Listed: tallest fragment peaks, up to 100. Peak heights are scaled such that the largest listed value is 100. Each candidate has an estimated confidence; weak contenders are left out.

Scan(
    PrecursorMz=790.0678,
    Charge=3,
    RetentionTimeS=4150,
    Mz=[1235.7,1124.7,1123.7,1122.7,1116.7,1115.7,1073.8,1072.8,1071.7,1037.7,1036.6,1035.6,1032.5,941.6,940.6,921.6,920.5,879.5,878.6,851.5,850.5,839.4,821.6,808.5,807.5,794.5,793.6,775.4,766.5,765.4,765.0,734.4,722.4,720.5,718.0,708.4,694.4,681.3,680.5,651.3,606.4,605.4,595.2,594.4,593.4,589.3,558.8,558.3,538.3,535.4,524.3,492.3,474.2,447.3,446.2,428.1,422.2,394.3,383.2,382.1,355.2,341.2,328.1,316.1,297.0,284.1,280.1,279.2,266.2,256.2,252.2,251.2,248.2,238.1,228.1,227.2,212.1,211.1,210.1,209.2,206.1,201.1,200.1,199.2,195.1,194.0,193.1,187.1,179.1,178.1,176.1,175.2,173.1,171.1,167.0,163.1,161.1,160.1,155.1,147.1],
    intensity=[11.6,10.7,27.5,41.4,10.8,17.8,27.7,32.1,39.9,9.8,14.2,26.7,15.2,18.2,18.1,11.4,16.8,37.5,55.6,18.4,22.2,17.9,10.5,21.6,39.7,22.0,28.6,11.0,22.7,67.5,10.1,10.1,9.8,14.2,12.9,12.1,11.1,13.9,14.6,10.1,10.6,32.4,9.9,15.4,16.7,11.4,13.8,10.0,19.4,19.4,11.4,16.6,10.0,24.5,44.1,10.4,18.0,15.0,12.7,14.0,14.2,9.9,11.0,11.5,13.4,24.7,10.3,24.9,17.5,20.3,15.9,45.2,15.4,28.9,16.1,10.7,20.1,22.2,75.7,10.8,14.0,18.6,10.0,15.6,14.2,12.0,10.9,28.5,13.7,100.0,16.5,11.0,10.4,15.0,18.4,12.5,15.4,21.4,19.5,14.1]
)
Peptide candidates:
1. AVGH(cam)LDDLPGTLSDLSDLHAHK: 60%
2. (cam)-AVGHLDDLPGTLSDLSDLHAHK: 30%
Neutral mass: 2367.182 Da
Interpreted peaks (first sequence): y1 147.1 | b2 171.1 | y3(2+) 178.1 | b3 228.1 | y2 284.1 | y3 355.2 | b4 422.2 | y4 492.3 | b5 535.4 | y5 605.4 | y5 13C 606.4 | y6 720.5 | b7 765.4 | b7 13C 766.5 | y7 807.5 | y7 13C 808.5 | b8 878.6 | b8 13C 879.5 | y8 920.5 | y8 13C 921.6 | b10 1032.5 | y9 1035.6 | y9 13C 1036.6 | y10 1122.7 | y10 13C 1123.7 | y11 1235.7

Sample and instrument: The proteins underwent trypsin digestion. Fragmentation was done with HCD. Fragment tolerance: 0.5 m/z.